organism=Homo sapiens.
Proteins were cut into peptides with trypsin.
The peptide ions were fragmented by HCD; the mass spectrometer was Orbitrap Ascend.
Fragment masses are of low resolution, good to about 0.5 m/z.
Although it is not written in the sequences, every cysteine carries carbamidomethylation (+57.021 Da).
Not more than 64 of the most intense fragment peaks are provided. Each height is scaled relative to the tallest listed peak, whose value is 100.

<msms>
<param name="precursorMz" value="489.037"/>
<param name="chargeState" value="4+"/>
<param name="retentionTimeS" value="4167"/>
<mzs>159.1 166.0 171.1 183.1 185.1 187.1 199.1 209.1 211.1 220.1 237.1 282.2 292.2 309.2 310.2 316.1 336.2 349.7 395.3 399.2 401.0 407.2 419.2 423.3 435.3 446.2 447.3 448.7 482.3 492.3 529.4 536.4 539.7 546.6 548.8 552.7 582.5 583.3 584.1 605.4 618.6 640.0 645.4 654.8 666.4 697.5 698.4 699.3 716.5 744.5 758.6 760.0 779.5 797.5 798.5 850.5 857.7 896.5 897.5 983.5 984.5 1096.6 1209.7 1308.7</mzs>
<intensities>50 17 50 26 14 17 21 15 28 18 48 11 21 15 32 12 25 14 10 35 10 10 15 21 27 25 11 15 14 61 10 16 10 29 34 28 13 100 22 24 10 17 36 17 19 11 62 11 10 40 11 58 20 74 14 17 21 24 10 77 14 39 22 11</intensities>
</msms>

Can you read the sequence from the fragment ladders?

Precursor: m/z 489.037; charge: 4+; neutral mass: 1952.119 Da.

y ions, from the C-terminus, starting at water plus a proton (19.018):
y? 185.1: +166.1 = a stretch of undetermined residues
y? 446.2: +261.1 = a gap, perhaps C(+57.02) + T, or F + N, or M(+15.99) + N
y? 583.3: +137.1 = H
y? 698.4: +115.1 = D
y? 797.5: +99.1 = V
y? 896.5: +99.0 = V
y? 983.5: +87.0 = S
y? 1096.6: +113.1 = L/I
y? 1209.7: +113.1 = L/I
y? 1308.7: +99.0 = V
Gap from the last y ion to MH+: 644.4 = a stretch of undetermined residues

b ladder, read from the N-terminal end, beginning with a proton (1.007):
b2 199.1: +198.1 = a gap, perhaps P + T, or V + V
b4 435.3: +236.2 = a gap, perhaps H + V
b6 645.4: +210.1 = a gap, perhaps L/I + P
b7 744.5: +99.1 = V
b8 857.7: +113.2 = L/I

Together the steps give [198.1][236.2][210.1]VLLSVVDH[261.1][166.1], with each open stretch written as its mass. I and L are not distinguished.

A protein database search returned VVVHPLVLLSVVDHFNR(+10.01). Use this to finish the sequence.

198.1 Da is VV, whose residues add up to 198.137.
236.2 Da is VH, whose residues add up to 236.127.
210.1 Da is PL, whose residues add up to 210.137.
261.1 Da is FN, whose residues add up to 261.111.
166.1 Da is R(+10.01), whose residues add up to 166.109.
Total: 1952.124 Da calculated, 1952.119 Da from the precursor.

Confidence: 0.99
Interpreted peaks: {"171.1": "a2", "185.1": "y1", "199.1": "b2", "282.2": "y2-NH3", "292.2": "y4^2", "349.7": "y5^2", "399.2": "y6^2", "435.3": "b4", "446.2": "y3", "492.3": "y8^2", "529.4": "b10^2", "548.8": "y9^2", "552.7": "b15^3 or y14^3", "583.3": "y4", "605.4": "y10^2", "645.4": "b6", "654.8": "y11^2", "698.4": "y5", "699.3": "y5 13C", "716.5": "a7", "744.5": "b7", "760.0": "y13^2", "797.5": "y6", "798.5": "y6 13C", "857.7": "b8", "896.5": "y7", "897.5": "y7 13C", "983.5": "y8", "984.5": "y8 13C", "1096.6": "y9", "1209.7": "y10", "1308.7": "y11"}